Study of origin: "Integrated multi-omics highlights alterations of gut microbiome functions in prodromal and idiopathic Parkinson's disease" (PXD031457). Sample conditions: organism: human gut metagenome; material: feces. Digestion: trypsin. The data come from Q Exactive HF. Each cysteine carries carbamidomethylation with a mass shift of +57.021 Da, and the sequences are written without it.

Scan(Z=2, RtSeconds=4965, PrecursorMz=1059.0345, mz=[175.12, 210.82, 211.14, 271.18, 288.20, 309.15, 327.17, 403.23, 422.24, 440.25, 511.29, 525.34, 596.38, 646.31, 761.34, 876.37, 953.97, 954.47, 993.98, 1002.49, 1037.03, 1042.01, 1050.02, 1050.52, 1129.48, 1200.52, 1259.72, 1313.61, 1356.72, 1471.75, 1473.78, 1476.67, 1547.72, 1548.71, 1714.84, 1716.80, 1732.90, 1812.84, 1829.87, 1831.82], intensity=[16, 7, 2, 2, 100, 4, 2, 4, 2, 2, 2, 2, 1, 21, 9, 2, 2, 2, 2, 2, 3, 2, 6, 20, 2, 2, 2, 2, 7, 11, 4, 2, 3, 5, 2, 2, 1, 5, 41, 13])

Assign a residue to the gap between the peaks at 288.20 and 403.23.
Measured gap 115.03 versus residue mass 115.03: a match to aspartate (D).

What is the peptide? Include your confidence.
{"LPAGTIAYLANRDDNEDLR": 0.99}

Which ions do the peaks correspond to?
y1	175.12
b2	211.14
y2-NH3	271.18
y2	288.20
PAGT internal	327.17
y3	403.23
b5-H2O	422.24
b5	440.25
PAGTIA internal	511.29
y5	646.31
y6	761.34
y7	876.37
y17^2	953.97
y17^2 13C	954.47
y18-NH3^2	993.98
y18^2	1002.49
prec-H2O^2	1050.02
prec-NH3^2	1050.52
y9-NH3	1129.48
y10-NH3	1200.52
y11-NH3	1313.61
b13	1356.72
b14	1471.75
y12-NH3	1476.67
b16	1714.84
b17-NH3	1812.84
b17	1829.87

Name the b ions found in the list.
b2, b5, b13, b14, b16 and b17.